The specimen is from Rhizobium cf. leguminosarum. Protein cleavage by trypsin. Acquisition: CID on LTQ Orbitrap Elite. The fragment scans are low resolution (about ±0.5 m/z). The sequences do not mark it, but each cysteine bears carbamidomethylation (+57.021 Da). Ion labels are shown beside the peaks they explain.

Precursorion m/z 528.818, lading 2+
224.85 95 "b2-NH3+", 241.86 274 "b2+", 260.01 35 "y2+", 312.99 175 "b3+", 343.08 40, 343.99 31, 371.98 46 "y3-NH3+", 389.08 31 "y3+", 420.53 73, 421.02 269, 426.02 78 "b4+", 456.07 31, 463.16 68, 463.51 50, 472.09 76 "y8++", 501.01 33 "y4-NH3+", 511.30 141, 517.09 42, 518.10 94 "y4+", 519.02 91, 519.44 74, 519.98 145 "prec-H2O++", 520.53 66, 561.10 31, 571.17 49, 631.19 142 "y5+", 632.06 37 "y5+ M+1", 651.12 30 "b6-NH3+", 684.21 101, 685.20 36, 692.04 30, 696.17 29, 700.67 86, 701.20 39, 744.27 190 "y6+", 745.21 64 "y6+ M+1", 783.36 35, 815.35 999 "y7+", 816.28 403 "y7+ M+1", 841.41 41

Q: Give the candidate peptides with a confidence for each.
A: IQAIIEEIK, very high

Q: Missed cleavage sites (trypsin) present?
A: No missed sites.